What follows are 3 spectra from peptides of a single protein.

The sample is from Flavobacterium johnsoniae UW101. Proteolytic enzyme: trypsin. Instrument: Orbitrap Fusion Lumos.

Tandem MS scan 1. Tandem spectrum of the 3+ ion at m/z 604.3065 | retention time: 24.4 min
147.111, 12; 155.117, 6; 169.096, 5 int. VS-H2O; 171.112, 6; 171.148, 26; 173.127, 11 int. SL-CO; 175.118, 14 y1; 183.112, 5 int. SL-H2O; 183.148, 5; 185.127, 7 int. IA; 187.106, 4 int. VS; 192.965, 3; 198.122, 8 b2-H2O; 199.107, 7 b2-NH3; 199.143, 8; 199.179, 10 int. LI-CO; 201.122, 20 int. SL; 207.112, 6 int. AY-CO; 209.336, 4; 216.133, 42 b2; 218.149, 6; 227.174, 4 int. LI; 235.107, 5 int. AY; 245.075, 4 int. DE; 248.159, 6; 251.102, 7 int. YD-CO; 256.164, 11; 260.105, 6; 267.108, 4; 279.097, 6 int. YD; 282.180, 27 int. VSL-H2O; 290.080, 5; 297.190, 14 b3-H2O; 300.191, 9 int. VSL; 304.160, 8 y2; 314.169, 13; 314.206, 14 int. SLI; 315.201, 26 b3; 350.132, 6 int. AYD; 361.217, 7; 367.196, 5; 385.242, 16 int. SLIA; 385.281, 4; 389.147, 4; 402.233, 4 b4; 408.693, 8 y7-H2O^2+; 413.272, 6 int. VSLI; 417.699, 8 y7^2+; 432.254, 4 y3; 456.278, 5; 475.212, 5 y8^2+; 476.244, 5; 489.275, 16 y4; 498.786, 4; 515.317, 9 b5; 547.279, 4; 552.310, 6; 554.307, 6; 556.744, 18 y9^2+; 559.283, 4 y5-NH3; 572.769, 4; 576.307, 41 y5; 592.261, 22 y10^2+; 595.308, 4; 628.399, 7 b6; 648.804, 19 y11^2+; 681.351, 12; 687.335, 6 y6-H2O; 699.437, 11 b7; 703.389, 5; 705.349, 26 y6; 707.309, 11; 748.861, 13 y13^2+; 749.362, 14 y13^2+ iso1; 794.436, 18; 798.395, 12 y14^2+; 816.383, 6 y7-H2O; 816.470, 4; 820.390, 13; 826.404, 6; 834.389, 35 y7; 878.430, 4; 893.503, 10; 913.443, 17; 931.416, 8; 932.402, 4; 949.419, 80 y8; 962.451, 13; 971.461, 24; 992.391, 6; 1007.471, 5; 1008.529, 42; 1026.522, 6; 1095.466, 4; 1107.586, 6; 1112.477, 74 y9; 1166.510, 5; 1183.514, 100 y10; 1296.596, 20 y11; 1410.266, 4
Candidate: SKVSLIAYDEESGKER (99%)

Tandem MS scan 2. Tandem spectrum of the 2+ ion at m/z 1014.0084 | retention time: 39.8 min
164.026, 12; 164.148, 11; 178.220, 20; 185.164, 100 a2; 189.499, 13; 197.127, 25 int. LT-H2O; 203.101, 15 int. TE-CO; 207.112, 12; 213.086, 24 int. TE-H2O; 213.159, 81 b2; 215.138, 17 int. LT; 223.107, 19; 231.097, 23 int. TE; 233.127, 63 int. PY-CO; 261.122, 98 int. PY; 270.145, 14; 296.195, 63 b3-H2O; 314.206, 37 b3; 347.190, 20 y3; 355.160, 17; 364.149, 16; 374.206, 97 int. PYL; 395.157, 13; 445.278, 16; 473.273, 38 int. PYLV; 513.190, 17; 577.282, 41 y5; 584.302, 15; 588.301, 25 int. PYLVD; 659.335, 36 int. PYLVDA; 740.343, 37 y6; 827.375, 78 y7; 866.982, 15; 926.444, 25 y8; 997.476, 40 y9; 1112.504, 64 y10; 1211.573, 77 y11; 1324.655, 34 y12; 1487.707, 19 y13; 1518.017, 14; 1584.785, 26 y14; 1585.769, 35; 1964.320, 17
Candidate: VLTEPYLVDAVSYTEAEK (99%)

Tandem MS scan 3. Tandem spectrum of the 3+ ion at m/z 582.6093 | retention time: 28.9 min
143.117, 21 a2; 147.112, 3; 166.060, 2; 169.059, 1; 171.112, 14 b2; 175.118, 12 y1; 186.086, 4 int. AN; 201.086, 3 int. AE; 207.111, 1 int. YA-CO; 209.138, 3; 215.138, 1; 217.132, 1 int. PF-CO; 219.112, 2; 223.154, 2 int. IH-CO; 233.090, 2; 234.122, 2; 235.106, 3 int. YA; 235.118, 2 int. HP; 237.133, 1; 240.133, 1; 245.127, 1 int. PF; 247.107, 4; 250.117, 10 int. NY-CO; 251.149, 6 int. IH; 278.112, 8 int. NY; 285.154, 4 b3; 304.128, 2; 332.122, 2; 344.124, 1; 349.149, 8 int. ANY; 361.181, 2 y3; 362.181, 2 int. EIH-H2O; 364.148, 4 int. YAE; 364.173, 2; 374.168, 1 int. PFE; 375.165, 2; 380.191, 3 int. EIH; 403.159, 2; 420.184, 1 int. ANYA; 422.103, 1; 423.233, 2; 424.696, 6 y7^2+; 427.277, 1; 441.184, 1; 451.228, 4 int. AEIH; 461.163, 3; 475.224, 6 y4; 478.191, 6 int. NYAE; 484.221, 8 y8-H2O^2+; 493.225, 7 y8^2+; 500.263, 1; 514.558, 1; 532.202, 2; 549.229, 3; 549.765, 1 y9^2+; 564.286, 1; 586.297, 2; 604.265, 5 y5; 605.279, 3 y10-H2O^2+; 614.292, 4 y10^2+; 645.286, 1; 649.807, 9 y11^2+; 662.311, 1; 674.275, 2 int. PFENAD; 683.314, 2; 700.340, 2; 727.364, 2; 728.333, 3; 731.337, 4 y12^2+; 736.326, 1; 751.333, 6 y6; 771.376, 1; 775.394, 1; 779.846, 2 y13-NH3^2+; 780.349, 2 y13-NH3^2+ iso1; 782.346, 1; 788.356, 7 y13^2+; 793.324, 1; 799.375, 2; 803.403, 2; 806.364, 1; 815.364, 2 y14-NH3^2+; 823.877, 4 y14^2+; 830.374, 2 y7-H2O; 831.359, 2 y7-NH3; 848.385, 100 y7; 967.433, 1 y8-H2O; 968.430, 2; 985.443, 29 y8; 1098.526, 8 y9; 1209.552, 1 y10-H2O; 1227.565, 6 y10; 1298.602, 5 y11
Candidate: VANYAEIHPFENADR (99%)

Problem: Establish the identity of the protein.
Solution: DUF4494 domain-containing protein (Fjoh_1872, A5FIR5).

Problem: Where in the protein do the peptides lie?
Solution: VLTEPYLVDAVSYTEAEK (23-40), VANYAEIHPFENADR (61-75), SKVSLIAYDEESGKER (79-94).

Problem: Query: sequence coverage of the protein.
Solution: covered=49; length=182 residues; coverage=27%